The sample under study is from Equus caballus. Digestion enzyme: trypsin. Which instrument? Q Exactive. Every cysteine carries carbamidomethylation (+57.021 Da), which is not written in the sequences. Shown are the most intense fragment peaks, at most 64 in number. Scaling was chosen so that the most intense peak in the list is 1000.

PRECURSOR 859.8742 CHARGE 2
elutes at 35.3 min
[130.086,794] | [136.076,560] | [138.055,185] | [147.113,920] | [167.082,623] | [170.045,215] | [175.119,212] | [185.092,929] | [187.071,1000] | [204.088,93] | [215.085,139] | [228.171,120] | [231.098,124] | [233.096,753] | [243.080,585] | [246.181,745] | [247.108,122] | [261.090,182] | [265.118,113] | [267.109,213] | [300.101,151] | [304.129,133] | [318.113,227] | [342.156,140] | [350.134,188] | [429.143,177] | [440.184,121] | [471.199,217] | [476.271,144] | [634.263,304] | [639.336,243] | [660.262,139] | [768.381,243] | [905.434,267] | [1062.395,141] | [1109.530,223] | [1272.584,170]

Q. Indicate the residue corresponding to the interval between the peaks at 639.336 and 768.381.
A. Gap 129.045: glutamate (E), residue mass 129.043.

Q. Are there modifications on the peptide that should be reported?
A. No, none.

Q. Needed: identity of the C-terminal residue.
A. Lysine (K).

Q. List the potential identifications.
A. EMGEYGFHEYTEVK
Confidence in the match: confident, 99%
Also possible: nothing close

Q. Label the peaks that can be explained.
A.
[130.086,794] y(1)-NH3 | [136.076,560] imm(Y) | [138.055,185] ? | [147.113,920] y(1) | [167.082,623] ? | [170.045,215] ? | [175.119,212] ? | [185.092,929] ? | [187.071,1000] GE internal | [204.088,93] ? | [215.085,139] ? | [228.171,120] y(2)-H2O | [231.098,124] TE internal | [233.096,753] a(2) | [243.080,585] b(2)-H2O | [246.181,745] y(2) | [247.108,122] YT-H2O internal | [261.090,182] b(2) | [265.118,113] YT internal | [267.109,213] HE internal | [300.101,151] b(3)-H2O | [304.129,133] ? | [318.113,227] b(3) | [342.156,140] GFH internal | [350.134,188] GEY internal | [429.143,177] b(4)-H2O | [440.184,121] ? | [471.199,217] GFHE internal | [476.271,144] y(4) | [634.263,304] ? | [639.336,243] y(5) | [660.262,139] ? | [768.381,243] y(6) | [905.434,267] y(7) | [1062.395,141] b(9)-H2O | [1109.530,223] y(9) | [1272.584,170] y(10)

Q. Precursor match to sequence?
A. The calculated m/z is 859.8720, so the error is +2.6 ppm.

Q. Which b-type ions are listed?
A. b2 and b3.

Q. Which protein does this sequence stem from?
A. Aldehyde dehydrogenase 1A1 (ALDH1A1, P15437), residues 477 to 490.

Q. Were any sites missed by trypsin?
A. The peptide contains none.